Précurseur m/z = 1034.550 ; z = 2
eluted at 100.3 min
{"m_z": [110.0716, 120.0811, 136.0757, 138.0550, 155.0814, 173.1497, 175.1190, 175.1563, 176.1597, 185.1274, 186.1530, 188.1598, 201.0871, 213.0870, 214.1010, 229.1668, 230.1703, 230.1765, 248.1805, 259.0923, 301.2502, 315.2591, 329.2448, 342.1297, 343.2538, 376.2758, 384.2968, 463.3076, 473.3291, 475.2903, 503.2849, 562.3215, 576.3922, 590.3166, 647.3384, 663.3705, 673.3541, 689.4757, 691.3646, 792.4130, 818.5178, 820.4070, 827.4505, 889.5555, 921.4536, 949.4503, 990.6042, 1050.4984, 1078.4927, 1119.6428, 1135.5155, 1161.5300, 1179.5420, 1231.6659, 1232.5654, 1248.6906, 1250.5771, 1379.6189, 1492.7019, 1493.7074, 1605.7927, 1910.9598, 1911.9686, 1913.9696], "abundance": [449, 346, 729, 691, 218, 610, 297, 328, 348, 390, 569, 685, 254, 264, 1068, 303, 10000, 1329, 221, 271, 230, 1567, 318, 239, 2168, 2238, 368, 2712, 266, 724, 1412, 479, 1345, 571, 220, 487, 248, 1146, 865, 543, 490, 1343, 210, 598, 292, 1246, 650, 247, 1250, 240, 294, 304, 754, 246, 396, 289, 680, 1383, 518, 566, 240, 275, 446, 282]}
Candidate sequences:
- (tmt)-LC(cam)STEEETAELLSK(tmt) [0.99]
Modifications: a TMT 6/10/11-plex tag on the N-terminus, carbamidomethylation on C2 and a TMT 6/10/11-plex tag on K14 | Molecular formula: C82[13C]8H152N18[15N]2O32S | Monoisotopic mass: 2067.0811 Da | Share of listed intensity explained: 76% | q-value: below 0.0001 | Protein: Inositol polyphosphate 1-phosphatase (INPP1, P49441) | Protein positions: 96-109 | Species: Homo sapiens
Identified fragments: 376.2758 is y1 | 463.3076 is y2 | 576.3922 is y3 | 689.4757 is y4 | 818.5178 is y5 | 889.5555 is y6 | 990.6042 is y7 | 1119.6428 is y8 | 1248.6906 is y9 | 343.2538 is b1 | 503.2849 is b2 | 590.3166 is b3 | 691.3646 is b4 | 820.4070 is b5 | 949.4503 is b6 | 1078.4927 is b7 | 1179.5420 is b8 | 1250.5771 is b9 | 1379.6189 is b10 | 1492.7019 is b11 | 1605.7927 is b12 | 1231.6659 is y9-NH3 | 673.3541 is b4-H2O | 1161.5300 is b8-H2O | 1232.5654 is b9-H2O | 315.2591 is a1 | 475.2903 is a2 | 562.3215 is a3 | 663.3705 is a4 | 792.4130 is a5 | 921.4536 is a6 | 1050.4984 is a7 | 201.0871 is int(AE) | 259.0923 is int(EE) | 230.1703 is tag ion | 1493.7074 is b11 isotope

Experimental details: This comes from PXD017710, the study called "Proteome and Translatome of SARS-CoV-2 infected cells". The sample was taken from Homo sapiens. Sample details: run type: fraction series; material: cells; fraction: 3. The proteins underwent trypsin digestion. These are HCD spectra acquired on Q Exactive HF.